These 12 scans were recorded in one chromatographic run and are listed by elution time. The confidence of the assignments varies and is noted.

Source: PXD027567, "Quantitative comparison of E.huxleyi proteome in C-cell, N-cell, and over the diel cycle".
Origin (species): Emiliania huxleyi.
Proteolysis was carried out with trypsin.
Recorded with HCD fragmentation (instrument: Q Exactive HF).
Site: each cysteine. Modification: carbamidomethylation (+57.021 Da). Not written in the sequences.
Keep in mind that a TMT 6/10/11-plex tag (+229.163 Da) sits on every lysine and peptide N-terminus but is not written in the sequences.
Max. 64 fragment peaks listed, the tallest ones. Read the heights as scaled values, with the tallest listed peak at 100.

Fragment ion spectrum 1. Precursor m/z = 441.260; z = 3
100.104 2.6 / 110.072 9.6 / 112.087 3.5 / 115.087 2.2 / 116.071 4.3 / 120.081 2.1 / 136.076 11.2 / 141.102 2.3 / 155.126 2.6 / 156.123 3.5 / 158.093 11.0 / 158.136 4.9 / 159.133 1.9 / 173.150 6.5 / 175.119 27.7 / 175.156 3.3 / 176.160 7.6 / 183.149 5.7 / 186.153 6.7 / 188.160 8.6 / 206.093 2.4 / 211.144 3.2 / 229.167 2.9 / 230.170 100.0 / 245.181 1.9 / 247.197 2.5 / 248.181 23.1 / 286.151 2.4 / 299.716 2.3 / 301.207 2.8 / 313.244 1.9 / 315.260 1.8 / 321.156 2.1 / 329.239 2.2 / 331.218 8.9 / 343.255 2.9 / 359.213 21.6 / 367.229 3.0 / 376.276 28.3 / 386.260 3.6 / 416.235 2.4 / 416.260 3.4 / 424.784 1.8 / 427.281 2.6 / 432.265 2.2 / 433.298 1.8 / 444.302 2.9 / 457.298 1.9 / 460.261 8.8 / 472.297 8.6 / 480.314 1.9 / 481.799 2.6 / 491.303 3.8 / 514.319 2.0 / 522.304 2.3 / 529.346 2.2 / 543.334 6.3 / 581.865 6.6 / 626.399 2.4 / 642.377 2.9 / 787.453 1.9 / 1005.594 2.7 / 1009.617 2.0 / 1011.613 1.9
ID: no reliable match

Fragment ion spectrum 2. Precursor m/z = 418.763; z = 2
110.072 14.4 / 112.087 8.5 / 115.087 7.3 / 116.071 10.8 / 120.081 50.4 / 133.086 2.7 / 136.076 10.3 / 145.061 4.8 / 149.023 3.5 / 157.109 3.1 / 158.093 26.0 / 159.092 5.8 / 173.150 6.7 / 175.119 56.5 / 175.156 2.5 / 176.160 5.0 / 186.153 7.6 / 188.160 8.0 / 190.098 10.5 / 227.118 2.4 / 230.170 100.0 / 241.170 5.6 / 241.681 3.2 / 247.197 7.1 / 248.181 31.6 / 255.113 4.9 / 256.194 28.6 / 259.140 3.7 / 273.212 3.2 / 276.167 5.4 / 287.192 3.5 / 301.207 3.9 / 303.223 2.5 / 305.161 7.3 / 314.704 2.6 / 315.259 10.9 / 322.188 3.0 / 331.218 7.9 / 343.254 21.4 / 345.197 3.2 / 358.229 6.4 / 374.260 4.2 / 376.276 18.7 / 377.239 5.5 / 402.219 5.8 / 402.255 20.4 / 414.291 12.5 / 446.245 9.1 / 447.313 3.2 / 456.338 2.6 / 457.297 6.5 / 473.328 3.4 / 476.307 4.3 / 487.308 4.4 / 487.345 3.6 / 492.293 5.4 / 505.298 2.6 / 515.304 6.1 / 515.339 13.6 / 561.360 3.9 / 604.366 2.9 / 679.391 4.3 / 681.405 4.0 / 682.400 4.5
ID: unassigned

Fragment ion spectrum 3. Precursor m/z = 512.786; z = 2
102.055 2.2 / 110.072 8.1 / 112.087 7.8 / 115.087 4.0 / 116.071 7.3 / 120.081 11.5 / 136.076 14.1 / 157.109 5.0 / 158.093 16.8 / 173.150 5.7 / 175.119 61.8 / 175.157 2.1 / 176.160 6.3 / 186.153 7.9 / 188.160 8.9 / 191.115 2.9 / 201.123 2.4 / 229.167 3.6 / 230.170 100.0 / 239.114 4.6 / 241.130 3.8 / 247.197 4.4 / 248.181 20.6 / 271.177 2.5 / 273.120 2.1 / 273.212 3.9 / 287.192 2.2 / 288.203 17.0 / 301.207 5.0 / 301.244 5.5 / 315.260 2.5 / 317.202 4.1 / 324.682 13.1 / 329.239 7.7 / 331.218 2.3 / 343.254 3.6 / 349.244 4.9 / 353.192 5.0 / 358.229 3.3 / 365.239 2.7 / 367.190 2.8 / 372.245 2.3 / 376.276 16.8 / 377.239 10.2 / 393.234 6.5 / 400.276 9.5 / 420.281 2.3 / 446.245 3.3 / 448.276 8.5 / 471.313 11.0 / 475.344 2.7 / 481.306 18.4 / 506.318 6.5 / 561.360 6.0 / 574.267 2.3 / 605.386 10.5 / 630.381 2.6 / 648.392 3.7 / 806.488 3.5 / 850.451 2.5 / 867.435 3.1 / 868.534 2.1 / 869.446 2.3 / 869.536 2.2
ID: FALSSDR
Probability: 0.40
Fragment matches:
175.119	y1
377.239	b1
448.276	b2
561.360	b3
648.392	b4
850.451	b6
157.109	y1-H2O
158.093	y1-NH3
273.120	y2-NH3
630.381	b4-H2O
349.244	a1
420.281	a2
112.087	Imm-R-NH3
120.081	Imm-F
230.170	tag ion

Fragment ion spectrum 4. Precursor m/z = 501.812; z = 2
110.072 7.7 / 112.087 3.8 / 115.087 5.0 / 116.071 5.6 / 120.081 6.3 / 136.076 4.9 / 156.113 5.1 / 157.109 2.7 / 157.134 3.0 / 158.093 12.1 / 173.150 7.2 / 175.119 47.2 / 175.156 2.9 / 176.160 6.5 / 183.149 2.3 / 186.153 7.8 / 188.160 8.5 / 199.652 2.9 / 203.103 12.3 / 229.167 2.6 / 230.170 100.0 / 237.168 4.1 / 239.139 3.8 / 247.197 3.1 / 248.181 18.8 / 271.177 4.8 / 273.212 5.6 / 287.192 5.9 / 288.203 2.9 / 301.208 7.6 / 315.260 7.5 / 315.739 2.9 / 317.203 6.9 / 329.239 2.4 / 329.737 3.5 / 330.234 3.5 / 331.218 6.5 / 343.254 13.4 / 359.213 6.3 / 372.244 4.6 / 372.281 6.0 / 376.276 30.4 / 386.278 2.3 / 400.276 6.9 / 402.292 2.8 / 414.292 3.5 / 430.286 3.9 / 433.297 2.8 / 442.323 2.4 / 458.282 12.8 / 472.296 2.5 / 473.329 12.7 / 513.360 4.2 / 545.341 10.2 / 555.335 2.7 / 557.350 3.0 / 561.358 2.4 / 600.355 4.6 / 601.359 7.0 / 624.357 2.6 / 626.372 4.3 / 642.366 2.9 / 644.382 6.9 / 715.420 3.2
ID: LDVSALR
Probability: 0.40
Other possibilities: IDVSALR - 0.40
I/L variants: identical fragment masses.
Fragment matches for the first candidate:
175.119	y1
288.203	y2
545.341	y5
343.254	b1
458.282	b2
557.350	b3
644.382	b4
715.420	b5
157.109	y1-H2O
158.093	y1-NH3
271.177	y2-NH3
626.372	b4-H2O
315.260	a1
430.286	a2
112.087	Imm-R-NH3
230.170	tag ion

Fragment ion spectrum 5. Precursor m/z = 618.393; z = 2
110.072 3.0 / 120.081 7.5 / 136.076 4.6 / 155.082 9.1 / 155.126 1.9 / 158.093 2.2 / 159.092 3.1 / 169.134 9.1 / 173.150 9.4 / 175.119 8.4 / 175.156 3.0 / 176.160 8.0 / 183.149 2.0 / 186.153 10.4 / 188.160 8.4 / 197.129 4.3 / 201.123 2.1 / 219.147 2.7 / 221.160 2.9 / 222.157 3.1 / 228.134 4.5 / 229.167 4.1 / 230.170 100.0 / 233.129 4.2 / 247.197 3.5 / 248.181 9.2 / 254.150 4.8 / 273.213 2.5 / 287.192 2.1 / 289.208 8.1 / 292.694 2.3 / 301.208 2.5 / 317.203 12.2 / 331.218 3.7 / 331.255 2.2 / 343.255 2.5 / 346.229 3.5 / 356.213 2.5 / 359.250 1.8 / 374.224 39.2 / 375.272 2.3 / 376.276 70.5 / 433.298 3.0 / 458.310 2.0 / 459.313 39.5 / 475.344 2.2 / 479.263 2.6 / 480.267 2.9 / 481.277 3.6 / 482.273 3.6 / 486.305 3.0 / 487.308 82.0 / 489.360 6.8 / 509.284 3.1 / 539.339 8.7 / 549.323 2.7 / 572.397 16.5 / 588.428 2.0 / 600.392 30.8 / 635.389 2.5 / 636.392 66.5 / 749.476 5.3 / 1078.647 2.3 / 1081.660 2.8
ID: SGLIPYK
Probability: 0.95
Fragment matches:
376.276	y1
539.339	y2
636.392	y3
749.476	y4
317.203	b1
374.224	b2
487.308	b3
600.392	b4
359.250	y1-NH3
356.213	b2-H2O
289.208	a1
346.229	a2
459.313	a3
572.397	a4
136.076	Imm-Y
230.170	tag ion

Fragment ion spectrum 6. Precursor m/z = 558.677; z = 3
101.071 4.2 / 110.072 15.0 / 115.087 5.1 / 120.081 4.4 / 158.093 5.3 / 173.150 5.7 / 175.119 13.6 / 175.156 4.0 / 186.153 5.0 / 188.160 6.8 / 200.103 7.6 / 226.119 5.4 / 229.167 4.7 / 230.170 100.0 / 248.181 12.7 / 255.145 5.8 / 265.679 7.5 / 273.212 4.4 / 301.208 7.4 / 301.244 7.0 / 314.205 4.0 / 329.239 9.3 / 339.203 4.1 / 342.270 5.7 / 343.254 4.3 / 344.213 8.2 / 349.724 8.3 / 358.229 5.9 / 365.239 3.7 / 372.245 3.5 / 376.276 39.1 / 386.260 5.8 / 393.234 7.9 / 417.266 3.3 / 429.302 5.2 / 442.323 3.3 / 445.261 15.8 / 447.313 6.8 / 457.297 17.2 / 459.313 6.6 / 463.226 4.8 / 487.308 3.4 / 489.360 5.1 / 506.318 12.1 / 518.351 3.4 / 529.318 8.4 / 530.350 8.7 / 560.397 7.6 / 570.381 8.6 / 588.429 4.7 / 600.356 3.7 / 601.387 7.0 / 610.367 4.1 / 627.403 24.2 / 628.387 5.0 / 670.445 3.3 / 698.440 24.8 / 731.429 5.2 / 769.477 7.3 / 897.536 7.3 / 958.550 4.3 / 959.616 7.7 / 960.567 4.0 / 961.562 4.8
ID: unassigned

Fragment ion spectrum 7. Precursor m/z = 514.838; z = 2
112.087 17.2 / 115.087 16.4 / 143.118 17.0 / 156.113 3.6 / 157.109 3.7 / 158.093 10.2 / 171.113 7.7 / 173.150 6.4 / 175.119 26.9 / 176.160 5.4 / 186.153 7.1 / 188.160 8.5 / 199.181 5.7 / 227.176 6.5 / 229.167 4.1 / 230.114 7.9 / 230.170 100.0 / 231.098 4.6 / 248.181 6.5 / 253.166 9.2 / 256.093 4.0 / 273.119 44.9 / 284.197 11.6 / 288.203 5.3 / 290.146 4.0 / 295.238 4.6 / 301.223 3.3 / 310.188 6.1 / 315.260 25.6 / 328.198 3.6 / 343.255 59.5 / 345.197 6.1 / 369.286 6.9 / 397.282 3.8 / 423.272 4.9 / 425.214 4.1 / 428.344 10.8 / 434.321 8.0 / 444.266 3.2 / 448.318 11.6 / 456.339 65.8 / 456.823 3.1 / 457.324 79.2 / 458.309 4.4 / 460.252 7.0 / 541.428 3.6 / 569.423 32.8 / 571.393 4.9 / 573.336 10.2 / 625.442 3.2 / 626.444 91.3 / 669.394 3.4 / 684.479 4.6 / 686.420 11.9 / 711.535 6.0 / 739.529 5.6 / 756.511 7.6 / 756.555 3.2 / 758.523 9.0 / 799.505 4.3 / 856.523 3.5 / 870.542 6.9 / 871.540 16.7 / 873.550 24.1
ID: LLLGIRD
Probability: 0.85
Fragment matches:
290.146	y2
460.252	y4
573.336	y5
686.420	y6
343.255	b1
456.339	b2
569.423	b3
626.444	b4
739.529	b5
448.318	b6^2
273.119	y2-NH3
669.394	y6-NH3
315.260	a1
428.344	a2
541.428	a3
711.535	a5
143.118	int. LG-CO
171.113	int. LG
199.181	int. LL-CO
227.176	int. LL
284.197	int. LLG
397.282	int. LLGI
112.087	Imm-R-NH3
230.170	tag ion

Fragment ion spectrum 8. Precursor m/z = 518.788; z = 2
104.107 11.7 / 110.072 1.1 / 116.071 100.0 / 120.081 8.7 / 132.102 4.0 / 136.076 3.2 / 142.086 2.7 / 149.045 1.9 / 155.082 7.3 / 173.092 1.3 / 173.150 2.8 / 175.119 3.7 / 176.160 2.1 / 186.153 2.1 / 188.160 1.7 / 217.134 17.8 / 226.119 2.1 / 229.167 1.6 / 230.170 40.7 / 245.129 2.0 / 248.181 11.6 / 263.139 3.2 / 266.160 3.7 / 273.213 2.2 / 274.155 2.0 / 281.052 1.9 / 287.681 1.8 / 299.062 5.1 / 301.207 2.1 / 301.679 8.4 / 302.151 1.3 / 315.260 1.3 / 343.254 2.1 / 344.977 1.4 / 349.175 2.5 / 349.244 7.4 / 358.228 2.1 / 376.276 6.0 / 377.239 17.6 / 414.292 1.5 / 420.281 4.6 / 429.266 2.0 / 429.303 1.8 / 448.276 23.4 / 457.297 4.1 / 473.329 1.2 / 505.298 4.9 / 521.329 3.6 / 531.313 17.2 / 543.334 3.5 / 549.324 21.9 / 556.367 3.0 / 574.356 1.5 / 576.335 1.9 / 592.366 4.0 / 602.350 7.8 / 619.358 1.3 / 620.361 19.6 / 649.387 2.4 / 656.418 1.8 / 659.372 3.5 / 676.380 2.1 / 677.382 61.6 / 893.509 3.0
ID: FATAGPFP
Probability: 0.95
Fragment matches:
116.071	y1
263.139	y2
377.239	b1
448.276	b2
549.324	b3
620.361	b4
677.382	b5
245.129	y2-H2O
531.313	b3-H2O
602.350	b4-H2O
659.372	b5-H2O
349.244	a1
420.281	a2
521.329	a3
592.366	a4
649.387	a5
155.082	int. GP
173.092	int. AT
226.119	int. AGP
302.151	int. GPF
120.081	Imm-F
230.170	tag ion

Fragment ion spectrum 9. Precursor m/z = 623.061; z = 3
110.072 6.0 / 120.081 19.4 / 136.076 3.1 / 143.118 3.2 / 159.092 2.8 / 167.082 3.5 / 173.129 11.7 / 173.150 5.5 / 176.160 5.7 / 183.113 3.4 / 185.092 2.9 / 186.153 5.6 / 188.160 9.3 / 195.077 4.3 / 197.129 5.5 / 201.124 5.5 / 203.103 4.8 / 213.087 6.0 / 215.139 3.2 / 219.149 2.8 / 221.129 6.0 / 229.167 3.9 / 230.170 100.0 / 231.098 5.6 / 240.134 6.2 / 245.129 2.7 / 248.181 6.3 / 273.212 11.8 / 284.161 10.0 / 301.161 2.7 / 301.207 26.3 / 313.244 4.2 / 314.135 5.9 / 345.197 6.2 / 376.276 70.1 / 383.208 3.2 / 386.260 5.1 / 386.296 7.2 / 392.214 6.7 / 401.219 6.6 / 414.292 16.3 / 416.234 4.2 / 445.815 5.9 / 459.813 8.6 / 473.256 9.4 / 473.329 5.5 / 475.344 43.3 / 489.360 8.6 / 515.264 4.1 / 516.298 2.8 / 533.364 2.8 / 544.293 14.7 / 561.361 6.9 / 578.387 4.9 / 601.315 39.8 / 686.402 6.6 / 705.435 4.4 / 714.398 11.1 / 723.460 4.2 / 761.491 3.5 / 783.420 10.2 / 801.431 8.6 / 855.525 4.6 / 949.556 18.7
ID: no peptide assigned

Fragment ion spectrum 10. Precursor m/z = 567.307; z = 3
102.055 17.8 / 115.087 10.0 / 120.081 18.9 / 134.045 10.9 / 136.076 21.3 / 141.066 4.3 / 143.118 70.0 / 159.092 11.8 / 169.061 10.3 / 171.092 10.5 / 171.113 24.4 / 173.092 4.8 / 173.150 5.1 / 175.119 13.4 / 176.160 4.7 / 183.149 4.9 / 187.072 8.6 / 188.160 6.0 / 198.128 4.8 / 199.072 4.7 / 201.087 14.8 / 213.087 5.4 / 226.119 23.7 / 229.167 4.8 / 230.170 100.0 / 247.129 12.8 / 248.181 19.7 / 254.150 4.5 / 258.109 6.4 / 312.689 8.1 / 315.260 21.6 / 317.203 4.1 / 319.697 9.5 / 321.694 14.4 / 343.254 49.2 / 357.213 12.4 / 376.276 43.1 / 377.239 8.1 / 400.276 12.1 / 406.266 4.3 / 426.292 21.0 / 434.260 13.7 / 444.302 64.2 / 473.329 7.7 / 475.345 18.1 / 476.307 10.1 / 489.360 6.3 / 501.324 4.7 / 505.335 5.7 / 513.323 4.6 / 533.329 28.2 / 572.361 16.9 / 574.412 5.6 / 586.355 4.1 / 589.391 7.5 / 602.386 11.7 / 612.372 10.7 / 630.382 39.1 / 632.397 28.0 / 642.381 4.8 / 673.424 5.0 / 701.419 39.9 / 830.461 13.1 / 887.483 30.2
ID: no confident match

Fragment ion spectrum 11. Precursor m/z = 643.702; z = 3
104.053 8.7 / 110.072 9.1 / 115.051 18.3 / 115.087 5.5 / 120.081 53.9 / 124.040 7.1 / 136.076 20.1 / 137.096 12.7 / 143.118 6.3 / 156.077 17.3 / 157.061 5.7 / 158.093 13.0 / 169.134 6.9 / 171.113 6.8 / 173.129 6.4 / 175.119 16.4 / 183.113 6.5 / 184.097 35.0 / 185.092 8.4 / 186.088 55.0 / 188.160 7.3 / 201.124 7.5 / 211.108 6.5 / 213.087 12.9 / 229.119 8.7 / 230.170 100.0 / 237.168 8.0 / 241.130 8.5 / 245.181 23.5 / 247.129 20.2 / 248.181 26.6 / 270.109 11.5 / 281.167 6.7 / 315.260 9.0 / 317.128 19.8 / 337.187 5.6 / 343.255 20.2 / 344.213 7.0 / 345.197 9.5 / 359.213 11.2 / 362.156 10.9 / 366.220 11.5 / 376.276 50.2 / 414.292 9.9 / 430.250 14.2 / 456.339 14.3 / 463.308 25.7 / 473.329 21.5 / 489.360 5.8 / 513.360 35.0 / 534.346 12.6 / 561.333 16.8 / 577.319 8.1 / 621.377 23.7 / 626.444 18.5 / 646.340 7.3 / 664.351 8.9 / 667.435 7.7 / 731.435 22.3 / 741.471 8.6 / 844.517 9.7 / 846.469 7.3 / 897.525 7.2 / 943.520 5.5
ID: LLGLDSSAPDGLSVSLR
Probability: 0.98
Fragment matches:
175.119	y1
561.333	y5
731.435	y7
366.220	y7^2
846.469	y8
943.520	y9
343.255	b1
456.339	b2
513.360	b3
626.444	b4
741.471	b5
158.093	y1-NH3
897.525	b7-H2O
315.260	a1
270.109	int. PDG
230.170	tag ion

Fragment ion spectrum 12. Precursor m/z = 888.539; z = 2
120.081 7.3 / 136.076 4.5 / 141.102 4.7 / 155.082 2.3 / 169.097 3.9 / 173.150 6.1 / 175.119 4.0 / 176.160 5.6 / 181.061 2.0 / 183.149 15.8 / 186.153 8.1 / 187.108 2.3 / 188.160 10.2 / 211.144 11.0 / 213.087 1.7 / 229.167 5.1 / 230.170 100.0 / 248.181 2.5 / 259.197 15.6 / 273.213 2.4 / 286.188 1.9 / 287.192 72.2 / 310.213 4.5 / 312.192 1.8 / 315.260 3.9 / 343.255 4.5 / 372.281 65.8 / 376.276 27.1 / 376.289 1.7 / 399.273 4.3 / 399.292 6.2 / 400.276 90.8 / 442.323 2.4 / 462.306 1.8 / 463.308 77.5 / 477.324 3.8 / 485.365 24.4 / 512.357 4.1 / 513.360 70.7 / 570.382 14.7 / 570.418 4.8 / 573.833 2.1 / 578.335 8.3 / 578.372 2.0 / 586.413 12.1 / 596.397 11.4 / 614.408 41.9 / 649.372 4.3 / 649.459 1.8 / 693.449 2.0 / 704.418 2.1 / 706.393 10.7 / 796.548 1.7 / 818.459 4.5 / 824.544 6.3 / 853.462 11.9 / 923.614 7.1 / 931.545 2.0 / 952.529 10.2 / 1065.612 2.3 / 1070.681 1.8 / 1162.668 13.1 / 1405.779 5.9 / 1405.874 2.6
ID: none found